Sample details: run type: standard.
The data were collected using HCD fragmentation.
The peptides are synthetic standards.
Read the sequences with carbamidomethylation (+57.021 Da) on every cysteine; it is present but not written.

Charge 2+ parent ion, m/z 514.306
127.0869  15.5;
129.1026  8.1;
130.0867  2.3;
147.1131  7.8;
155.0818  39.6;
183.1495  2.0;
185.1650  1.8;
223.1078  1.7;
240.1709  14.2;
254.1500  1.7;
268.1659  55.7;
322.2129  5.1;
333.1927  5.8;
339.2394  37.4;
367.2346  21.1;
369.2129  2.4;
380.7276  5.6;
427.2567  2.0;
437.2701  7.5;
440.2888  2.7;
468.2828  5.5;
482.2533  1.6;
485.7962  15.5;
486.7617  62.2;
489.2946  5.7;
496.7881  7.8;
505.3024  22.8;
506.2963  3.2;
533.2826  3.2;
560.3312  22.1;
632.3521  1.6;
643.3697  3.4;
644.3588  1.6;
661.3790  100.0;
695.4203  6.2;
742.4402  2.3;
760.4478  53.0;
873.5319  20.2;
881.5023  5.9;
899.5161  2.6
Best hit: GPLVTARWK
Assignment confidence: 99%
Elemental formula: C48H78N14O11
Bonds covered: 8 of 8
Observed mass: 1026.597 Da
Explained peaks: a2 = 127.0869; y1-H2O = 129.1026; y1-NH3 = 130.0867; y1 = 147.1131; b2 = 155.0818; a3 = 240.1709; b3 = 268.1659; y2 = 333.1927; a4 = 339.2394; b4 = 367.2346; y6^2 = 380.7276; y7^2 = 437.2701; a5 = 440.2888; b5 = 468.2828; y8^2 = 485.7962; y3 = 489.2946; prec-H2O^2 = 505.3024; y4 = 560.3312; y5-H2O = 643.3697; y5-NH3 = 644.3588; y5 = 661.3790; b7 = 695.4203; y6-H2O = 742.4402; y6 = 760.4478; y7 = 873.5319; b8 = 881.5023